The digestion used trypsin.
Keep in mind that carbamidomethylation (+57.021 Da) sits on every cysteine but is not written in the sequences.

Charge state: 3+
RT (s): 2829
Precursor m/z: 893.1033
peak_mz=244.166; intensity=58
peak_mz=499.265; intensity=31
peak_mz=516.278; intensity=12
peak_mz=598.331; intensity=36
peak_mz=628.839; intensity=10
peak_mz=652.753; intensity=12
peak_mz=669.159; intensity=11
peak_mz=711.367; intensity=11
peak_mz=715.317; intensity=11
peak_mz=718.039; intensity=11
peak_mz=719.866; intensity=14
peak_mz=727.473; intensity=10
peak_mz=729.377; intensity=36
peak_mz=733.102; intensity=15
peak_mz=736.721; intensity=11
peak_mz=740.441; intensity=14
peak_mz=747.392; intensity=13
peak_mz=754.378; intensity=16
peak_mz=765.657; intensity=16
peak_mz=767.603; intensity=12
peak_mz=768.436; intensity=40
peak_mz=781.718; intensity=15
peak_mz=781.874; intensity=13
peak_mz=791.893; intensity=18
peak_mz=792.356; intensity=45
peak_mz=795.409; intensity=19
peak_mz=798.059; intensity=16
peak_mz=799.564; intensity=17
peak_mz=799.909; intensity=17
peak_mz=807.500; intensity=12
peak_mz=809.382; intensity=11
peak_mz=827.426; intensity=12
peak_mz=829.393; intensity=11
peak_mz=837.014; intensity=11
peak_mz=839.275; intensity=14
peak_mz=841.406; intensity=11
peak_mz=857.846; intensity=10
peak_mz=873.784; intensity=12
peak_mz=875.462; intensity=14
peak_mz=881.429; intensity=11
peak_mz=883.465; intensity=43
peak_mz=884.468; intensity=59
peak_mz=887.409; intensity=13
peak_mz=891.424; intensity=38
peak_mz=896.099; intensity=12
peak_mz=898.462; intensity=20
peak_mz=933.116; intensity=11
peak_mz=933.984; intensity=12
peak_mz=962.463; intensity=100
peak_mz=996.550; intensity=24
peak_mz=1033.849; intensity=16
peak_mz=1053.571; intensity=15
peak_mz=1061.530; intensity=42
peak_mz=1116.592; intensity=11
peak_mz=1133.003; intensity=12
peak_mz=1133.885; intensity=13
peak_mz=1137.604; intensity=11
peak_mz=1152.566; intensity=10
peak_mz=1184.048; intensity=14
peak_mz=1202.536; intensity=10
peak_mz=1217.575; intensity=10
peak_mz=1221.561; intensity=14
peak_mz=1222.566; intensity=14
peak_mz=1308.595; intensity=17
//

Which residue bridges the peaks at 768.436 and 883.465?
The peaks are 115.029 apart, matching aspartate (D) with residue mass 115.027.

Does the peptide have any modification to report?
Yes. Reportable: oxidation on M20.

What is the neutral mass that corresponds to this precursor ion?
Taking the proton mass 1.00728 off the m/z and then multiplying by 3 gives 2676.288 Da.

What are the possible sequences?
- ARGDVVGIDLGTTNSCVAVM(+15.99)EGSQPK, 99%

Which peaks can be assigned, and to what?
244.166 = y2, 516.278 = y5, 792.356 = y7, 891.424 = y8, 962.463 = y9, 1061.530 = y10, 1221.561 = y11, 1308.595 = y12, 499.265 = b5, 598.331 = b6, 768.436 = b8, 883.465 = b9, 996.550 = b10, 1053.571 = b11, 1217.575 = b24(2+), 827.426 = y8-64, 898.462 = y9-64, 719.866 = b15-18(2+), 740.441 = a8, 1222.566 = y11 iso1

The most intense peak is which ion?
The annotation at m/z 962.463 is y9, which stands for the last 9 residues (AVMEGSQPK), charge 1+.

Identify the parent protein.
Heat shock protein (TGME49_251780, A0A125YYP6), residues 105 to 130.

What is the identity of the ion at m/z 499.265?
The peak at m/z 499.265 comes from b5, that is, the first 5 residues (ARGDV), charge 1+.